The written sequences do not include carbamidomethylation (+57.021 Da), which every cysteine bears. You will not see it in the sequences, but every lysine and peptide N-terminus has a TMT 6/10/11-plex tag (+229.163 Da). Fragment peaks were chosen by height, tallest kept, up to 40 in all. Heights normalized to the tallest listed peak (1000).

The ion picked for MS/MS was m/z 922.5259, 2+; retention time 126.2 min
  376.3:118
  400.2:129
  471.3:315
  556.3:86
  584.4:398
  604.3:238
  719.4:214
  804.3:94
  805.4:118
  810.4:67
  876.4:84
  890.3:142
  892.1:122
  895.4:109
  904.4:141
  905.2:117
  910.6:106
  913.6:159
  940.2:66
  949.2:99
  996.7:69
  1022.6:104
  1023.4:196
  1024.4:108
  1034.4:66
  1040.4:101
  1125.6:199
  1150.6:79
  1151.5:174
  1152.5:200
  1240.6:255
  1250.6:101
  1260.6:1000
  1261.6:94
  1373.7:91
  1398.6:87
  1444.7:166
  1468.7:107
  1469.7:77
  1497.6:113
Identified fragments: 376.3 = y_1; 400.2 = b_2; 471.3 = b_3; 556.3 = a_4; 584.4 = b_4; 604.3 = y_3; 719.4 = y_4; 810.4 = b_6; 913.6 = precursor-H2O²⁺; 1034.4 = y_7; 1125.6 = b_9; 1240.6 = b_10; 1260.6 = y_9; 1261.6 = y_9 isotope; 1373.7 = y_10; 1444.7 = y_11; 1468.7 = b_12; 1469.7 = b_12 isotope
Assignment: GIALPETVDDVEK
Confidence: 99%
Monoisotopic mass: 1843.0344 Da | Mass error: +1.5 ppm | Backbone bonds with an ion: 7 of 12 | From protein: Solute carrier family 22 member 3 (SLC22A3, O75751) | Location: 522-534 | Taxon: Homo sapiens | Neutral mass: 1843.037 Da | Residues the ladder does not order: G1-I2, P5-E6, T7-D9, V11-E12

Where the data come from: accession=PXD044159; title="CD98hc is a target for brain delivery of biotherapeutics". The sample was taken from Homo sapiens. The protease here was trypsin. Fragmentation: CID; instrument: Orbitrap Fusion. Fragments were measured at unit resolution, so match them within 0.5 m/z.